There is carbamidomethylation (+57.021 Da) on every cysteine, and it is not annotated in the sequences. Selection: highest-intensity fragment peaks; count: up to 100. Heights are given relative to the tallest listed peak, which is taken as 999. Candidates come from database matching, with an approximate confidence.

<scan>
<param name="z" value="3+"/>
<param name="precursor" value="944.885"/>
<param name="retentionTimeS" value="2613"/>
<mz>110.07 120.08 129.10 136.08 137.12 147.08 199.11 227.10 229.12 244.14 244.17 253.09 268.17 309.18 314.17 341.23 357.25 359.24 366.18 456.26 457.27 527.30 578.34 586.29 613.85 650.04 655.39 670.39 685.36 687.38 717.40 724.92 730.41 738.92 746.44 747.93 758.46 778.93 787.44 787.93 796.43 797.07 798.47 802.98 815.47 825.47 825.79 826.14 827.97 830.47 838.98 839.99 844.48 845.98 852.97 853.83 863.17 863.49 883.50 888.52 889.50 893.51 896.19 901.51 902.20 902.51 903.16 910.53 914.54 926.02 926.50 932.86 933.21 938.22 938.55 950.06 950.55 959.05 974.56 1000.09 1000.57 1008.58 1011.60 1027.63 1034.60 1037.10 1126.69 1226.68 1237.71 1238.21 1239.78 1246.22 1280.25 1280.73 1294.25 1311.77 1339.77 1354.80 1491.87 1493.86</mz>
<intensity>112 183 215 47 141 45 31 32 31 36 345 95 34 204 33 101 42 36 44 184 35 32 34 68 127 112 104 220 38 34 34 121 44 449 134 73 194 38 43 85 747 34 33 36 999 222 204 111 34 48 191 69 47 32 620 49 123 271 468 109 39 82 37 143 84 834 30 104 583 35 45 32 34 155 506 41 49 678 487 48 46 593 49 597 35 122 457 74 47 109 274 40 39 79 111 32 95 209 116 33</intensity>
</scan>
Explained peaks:
- y2+, 244.17
- y3+, 357.25
- y7+, 758.46
- y8+, 815.47
- y9+, 914.54
- y10+, 1027.63
- y11+, 1126.69
- y12+, 1239.78
- y13+, 1354.80
- y14+, 1491.87
- y14++, 746.44
- y15++, 802.98
- b3+, 341.23
- b4+, 456.26
- b5+, 527.30
- b6+, 655.39
- y1-H2O+, 129.10
- y23-H2O++, 1237.71
- y23-NH3++, 1238.21
- b18-H2O++, 1000.57
- int(IHD), 366.18
- imm H, 110.07
Candidates: {"ALRDAKMDKAKIHDIVLVGGSTRIPK": 0.99}
Modified residues: none; Formula: C124H218N38O35S; Monoisotopic mass: 2831.6168 Da; Intensity explained: 32%; Bonds covered: 15 of 25; Protein match: Heat shock 70 kDa protein 1-like (HSPA1L, P34931); Measured neutral mass: 2831.633 Da; Residues the ladder does not order: A1-R3, M7-K11, G20-R23, P25-K26

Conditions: Taxon: Homo sapiens. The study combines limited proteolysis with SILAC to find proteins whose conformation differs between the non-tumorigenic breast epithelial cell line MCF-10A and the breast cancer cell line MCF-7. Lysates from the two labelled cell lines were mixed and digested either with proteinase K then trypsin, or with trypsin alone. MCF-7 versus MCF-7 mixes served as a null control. Peptides were generated by digestion with trypsin. Fragmentation was done with HCD.